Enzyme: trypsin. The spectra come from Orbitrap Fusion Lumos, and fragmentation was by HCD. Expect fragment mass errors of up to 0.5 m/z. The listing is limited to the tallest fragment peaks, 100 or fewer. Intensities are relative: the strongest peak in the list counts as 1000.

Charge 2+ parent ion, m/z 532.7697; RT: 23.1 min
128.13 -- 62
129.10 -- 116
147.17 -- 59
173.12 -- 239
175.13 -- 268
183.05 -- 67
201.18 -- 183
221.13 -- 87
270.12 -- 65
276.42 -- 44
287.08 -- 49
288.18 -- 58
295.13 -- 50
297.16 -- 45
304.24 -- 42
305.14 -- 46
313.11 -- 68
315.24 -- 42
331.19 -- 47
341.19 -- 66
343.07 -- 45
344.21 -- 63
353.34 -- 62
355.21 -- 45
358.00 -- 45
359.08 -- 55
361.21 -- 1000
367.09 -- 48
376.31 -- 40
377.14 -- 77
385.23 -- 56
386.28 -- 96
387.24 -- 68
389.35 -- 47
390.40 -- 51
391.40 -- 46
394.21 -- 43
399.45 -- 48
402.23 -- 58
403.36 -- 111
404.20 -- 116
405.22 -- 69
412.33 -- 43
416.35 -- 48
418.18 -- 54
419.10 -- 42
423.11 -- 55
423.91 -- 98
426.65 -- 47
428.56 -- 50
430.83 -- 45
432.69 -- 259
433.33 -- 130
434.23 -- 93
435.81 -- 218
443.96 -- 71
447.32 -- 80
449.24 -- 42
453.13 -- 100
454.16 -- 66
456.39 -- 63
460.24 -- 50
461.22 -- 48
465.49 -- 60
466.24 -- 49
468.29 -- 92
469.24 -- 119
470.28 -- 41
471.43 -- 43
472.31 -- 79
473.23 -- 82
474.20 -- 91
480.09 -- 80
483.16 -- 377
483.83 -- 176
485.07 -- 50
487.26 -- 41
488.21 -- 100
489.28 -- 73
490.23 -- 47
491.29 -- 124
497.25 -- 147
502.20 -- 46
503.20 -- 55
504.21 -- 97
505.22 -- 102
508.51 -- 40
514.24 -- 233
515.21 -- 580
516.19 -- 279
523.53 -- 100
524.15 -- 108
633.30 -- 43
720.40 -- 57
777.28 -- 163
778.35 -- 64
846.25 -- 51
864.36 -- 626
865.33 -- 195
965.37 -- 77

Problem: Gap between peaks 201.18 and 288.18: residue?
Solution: The step is 87.00; serine (S) has residue mass 87.03 and matches it.

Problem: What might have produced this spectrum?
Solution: VTSGSADRGSK, probability 0.99

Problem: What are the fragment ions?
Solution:
y1-H2O: 129.10
y1: 147.17
a2: 173.12
b2-H2O: 183.05
b2: 201.18
b3-H2O: 270.12
b3: 288.18
y9^2+: 432.69
y4: 447.32
y10^2+: 483.16
b6: 503.20
y6: 633.30
y7: 720.40
y8: 777.28
y8 isotope: 778.35
y9: 864.36
y9 isotope: 865.33
y10: 965.37

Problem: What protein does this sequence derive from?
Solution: Cytokine-like nuclear factor N-PAC (Glyr1, Q922P9), residues 147 to 157.

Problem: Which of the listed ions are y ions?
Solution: y1, y4, y6, y7, y8, y9 and y10.

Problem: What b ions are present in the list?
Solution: b2, b3 and b6.

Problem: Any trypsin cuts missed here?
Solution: Missed after R8; count 1.